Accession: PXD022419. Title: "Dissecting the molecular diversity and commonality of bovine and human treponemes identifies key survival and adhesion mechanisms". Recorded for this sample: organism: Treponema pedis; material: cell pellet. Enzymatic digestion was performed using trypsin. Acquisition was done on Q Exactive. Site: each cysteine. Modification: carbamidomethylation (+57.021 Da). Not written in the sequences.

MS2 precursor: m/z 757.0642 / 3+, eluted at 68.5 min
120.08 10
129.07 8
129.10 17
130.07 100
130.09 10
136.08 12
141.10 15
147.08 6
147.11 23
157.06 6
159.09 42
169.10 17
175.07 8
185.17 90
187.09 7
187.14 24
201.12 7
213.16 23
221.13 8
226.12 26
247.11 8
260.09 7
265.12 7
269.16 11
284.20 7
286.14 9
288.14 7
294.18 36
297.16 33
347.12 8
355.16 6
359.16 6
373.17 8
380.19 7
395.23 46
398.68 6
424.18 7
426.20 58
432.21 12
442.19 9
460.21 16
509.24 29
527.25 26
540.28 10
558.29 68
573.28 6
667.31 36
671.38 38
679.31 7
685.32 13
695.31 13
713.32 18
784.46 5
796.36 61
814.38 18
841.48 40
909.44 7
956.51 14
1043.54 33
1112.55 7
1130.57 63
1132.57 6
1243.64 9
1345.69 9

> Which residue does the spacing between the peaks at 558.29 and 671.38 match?
It works out to 113.09, which fits leucine or isoleucine (L/I) (residue mass 113.08).

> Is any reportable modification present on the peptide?
The answer is no.

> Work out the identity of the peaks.
y1 at 147.11, y2 at 294.18, y3 at 395.23, y4 at 558.29, y5 at 671.38, y6 at 784.46, y7 at 841.48, y8 at 956.51, y9 at 1043.54, y10 at 1130.57, b2 at 213.16, y1-18 at 129.10, y1-17 at 130.09, y4-18 at 540.28, a2 at 185.17, internal AG at 129.07, internal PA-28 at 141.10, internal SS-28 at 147.08, internal SS-18 at 157.06, internal PA at 169.10, internal SS at 175.07, internal IS at 201.12, internal PAG at 226.12, internal YT-18 at 247.11, internal SDG at 260.09, internal YT at 265.12, internal GLI at 284.20, internal DGL at 286.14, internal TW at 288.14, internal PAGA at 297.16, internal SSDG at 347.12, internal GAET at 359.16, internal SDGL at 373.17, internal PAGAE at 426.20, internal PAGAET at 527.25, immonium F at 120.08, immonium Y at 136.08, immonium W at 159.09

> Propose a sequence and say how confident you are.
LVPAGAETWTISSDGLIYTFK
Posterior probability: 99%
Competing matches: none

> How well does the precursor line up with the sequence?
The error is +1.3 ppm relative to the theoretical m/z of 757.0632.

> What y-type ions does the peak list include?
y1, y2, y3, y4, y5, y6, y7, y8, y9 and y10.

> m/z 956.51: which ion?
The annotation at m/z 956.51 is y8, which stands for the last 8 residues (DGLIYTFK), charge 1+.

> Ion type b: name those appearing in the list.
b2.